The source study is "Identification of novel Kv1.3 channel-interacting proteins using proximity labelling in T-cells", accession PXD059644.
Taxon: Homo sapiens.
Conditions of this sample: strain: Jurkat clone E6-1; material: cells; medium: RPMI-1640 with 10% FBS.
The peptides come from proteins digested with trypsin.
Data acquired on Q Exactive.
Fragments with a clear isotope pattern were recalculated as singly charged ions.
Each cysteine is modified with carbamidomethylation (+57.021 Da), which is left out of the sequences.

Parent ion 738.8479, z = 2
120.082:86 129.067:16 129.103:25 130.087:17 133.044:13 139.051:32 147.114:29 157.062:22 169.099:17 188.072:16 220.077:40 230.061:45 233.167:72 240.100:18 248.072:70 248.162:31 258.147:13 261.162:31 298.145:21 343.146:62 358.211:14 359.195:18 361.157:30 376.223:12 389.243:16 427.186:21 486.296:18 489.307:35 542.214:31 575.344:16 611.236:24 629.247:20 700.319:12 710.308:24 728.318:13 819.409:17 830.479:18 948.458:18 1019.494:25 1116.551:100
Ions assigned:
| m/z | ion |
|---|---|
| 147.114 | y1 |
| 389.243 | y3 |
| 575.344 | y5 |
| 819.409 | y7 |
| 948.458 | y8 |
| 1019.494 | y9 |
| 1116.551 | y10 |
| 248.072 | b2 |
| 361.157 | b3 |
| 129.103 | y1-H2O |
| 130.087 | y1-NH3 |
| 258.147 | y2-H2O |
| 230.061 | b2-H2O |
| 343.146 | b3-H2O |
| 133.044 | a1 |
| 220.077 | a2 |
| 169.099 | internal-PA |
| 298.145 | internal-PAE |
| 427.186 | internal-PAEE |
| 542.214 | internal-PAEED |
| 629.247 | internal-PAEEDS |
Sequence: CSLPAEEDSVLEK (firm, 99%)
Modifications: only the fixed ones | Chemical formula: C61H101N15O25S | Monoisotopic mass: 1475.6814 Da | Precursor mass error: -0.1 ppm | Share of listed intensity explained: 56% | Bonds covered: 8 of 12 | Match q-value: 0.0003 | Precursor neutral mass: 1475.681 Da | Residues the ladder does not order: C1-S2, E7-D8, S9-V10, L11-E12